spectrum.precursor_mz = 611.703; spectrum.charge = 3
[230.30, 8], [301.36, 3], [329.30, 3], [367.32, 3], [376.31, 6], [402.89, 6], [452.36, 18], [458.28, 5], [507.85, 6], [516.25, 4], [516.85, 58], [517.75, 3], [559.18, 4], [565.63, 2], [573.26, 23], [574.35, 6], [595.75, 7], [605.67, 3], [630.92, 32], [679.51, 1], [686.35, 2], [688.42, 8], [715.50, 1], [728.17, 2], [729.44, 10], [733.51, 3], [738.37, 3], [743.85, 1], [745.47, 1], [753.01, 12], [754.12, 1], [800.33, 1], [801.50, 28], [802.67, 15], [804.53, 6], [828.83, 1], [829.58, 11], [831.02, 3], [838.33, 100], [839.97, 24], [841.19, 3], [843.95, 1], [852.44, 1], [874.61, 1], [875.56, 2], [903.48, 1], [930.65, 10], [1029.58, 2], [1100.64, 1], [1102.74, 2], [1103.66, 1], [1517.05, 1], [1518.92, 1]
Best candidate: [TMT6plex]-VEDLDEVAK[TMT6plex]K[TMT6plex] - 99%
Elemental formula: C73[13C]12H144N15[15N]3O25
Share of listed intensity explained: 57%
Cleavages seen: 9 of 9
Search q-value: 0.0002
Source protein: protein disulfide-isomerase (PAPYR_5846, A0ABQ8UI21)
Location: 264-273
Annotation:
301.36: a1
329.30: b1
367.32: y2^2+
376.31: y1
402.89: y3^2+
452.36: y4^2+
458.28: b2
507.85: y5-18^2+
516.85: y5^2+
573.26: b3
605.67: precursor-18^3+
630.92: y7^2+
686.35: b4
688.42: y8^2+
729.44: b9^2+
733.51: y2
753.01: y9^2+
801.50: b5
802.67: b5 iso1
804.53: y3
930.65: b6
1029.58: b7
1100.64: b8

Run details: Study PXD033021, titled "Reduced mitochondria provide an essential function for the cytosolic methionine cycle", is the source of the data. Taxon: Paratrimastix pyriformis. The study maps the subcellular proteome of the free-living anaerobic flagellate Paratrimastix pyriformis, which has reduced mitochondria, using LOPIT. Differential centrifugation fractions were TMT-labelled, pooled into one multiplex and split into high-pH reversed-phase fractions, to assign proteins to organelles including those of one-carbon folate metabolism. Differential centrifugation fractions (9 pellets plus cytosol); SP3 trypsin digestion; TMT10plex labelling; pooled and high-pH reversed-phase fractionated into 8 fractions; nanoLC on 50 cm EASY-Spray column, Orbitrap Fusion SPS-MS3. Experimental condition: material: cells; tmt channels: differential centrifugation subcellular fractions (LOPIT). Enzymatic digestion was performed using trypsin. Peptides were fragmented with CID and the spectra were recorded on Orbitrap Fusion. Expect fragment mass errors of up to 0.5 m/z.